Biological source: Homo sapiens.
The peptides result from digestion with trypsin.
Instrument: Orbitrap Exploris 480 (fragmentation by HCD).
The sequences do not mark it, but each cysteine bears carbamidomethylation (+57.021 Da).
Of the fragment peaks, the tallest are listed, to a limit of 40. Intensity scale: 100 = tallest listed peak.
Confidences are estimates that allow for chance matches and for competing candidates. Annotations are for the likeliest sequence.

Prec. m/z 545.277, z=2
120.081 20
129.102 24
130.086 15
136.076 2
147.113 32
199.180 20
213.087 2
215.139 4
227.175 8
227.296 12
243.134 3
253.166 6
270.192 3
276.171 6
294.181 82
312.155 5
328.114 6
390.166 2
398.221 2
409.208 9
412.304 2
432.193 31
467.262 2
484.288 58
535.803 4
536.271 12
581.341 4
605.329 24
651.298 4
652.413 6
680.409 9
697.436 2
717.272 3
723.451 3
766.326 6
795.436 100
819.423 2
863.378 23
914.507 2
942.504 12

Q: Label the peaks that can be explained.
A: 147.11 y1, 536.27 y4, 651.30 y5, 766.33 y6, 863.38 y7, 432.19 y7²⁺, 227.18 b2, 129.10 y1-H2O, 130.09 y1-NH3, 199.18 a2, 328.11 internal PDD, 390.17 internal PYE, 717.27 internal PDDPYE, 136.08 imm. Y

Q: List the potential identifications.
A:
1. LLPDDPYEK - almost certain

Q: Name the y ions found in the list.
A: y1, y4, y5, y6 and y7.

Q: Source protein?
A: Glutathione S-transferase omega-1 (GSTO1, P78417), residues 102 to 110.

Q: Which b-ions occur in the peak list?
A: b2.